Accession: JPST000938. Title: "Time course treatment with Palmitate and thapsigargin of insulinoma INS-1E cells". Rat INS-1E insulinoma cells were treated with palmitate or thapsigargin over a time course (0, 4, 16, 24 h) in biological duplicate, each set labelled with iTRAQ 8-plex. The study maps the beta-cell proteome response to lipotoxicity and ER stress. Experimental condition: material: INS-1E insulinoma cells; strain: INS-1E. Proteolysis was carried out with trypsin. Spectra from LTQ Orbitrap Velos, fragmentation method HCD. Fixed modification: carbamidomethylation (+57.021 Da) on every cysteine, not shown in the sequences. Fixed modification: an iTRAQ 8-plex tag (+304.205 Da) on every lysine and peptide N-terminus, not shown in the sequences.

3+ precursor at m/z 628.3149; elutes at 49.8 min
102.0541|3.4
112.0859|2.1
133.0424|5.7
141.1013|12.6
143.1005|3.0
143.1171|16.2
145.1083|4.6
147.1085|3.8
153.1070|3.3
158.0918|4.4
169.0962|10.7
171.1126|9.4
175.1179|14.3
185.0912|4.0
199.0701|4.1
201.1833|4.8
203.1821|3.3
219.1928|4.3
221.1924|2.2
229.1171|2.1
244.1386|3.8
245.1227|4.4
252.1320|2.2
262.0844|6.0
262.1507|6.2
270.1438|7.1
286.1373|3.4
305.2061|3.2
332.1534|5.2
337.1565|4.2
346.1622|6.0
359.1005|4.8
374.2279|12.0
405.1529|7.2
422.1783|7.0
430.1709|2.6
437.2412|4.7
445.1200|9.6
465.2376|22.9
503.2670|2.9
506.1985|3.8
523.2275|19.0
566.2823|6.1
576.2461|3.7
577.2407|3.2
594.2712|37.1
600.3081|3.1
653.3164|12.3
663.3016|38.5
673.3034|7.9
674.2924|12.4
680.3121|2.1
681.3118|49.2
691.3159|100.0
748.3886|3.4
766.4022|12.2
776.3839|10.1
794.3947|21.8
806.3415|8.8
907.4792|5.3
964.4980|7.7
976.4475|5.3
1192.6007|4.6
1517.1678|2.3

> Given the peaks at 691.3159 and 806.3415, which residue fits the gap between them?
Observed 115.0256, residue mass 115.0269, matched to aspartate (D).

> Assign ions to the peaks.
175.12 y1 +R | 262.15 y2 +S | 422.18 y3 +C | 523.23 y4 +T | 691.32 y6 +PA | 346.16 y6++ | 806.34 y7 +D | 976.45 y9 +GL | 465.24 b1 +C | 594.27 b2 +E | 681.31 b3 +S | 794.39 b4 +L | 907.48 b5 +L | 964.50 b6 +G | 1192.60 b8 +LD | 158.09 y1-NH3 | 244.14 y2-H2O | 245.12 y2-NH3 | 405.15 y3-NH3 | 506.20 y4-NH3 | 576.25 y5-H2O | 577.24 y5-NH3 | 673.30 y6-H2O | 674.29 y6-NH3 | 337.16 y6-H2O++ | 663.30 b3-H2O | 776.38 b4-H2O | 437.24 a1 | 566.28 a2 | 653.32 a3 | 766.40 a4 | 141.10 internal-PA-CO | 143.12 internal-LG-CO | 169.10 internal-PA | 171.11 internal-LG | 229.12 internal-LD | 252.13 internal-PAT-H2O | 262.08 internal-TC | 270.14 internal-PAT | 286.14 internal-GLD | 430.17 internal-PATC | 102.05 imm. E | 112.09 imm. R-NH3 | 133.04 imm. C(cam) | 305.21 cleaved tag

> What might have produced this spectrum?
CESLLGLDPATCSR
Reliability: secure, 99%
Other contenders: none found

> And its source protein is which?
Fam91a1 protein (Fam91a1, B2RYP3, Rattus norvegicus), residues 479 to 492.

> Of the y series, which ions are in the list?
y1, y2, y3, y4, y6, y7 and y9.

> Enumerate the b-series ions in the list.
b1, b2, b3, b4, b5, b6 and b8.